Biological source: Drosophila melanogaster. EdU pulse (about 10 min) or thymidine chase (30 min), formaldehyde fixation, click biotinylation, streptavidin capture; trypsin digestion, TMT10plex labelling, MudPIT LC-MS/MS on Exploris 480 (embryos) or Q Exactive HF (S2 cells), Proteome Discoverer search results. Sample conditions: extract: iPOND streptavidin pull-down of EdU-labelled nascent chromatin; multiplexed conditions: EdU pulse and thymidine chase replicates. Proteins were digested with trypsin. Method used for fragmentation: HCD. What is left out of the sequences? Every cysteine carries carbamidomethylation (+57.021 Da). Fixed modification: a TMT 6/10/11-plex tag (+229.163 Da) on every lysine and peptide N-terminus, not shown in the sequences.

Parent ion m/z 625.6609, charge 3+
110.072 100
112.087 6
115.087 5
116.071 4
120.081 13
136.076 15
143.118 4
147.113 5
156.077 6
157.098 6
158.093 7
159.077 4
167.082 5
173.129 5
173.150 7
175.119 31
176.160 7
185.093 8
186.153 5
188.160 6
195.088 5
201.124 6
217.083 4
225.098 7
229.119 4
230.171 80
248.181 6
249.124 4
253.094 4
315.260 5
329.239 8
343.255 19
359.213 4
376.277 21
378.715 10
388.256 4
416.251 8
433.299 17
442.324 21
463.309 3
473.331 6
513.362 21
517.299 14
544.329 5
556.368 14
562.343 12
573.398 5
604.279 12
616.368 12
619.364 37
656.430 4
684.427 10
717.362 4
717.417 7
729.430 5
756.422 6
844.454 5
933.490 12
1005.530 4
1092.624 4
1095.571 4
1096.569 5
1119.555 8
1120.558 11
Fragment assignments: y1 = 376.277; y2 = 433.299; y3 = 562.343; y4 = 619.364; y5 = 756.422; y5 2+ = 378.715; b1 = 416.251; b2 = 517.299; b3 = 616.368; b4 = 717.417; b6 = 933.490; b8 = 1119.555; y3-H2O = 544.329; a1 = 388.256; immonium H = 110.072; intact tag = 230.171; b8 13C = 1120.558
Leading candidate: WTVTTDADHGEGK - almost certain, 99%
Elemental formula: C76[13C]8H129N19[15N]2O27 | Theoretical neutral mass: 1873.9576 Da | From protein: Complex I intermediate-associated protein 30, mitochondrial (NdufAF1, Q9VAI1) | Location: 103-115 | Measured neutral mass: 1873.961 Da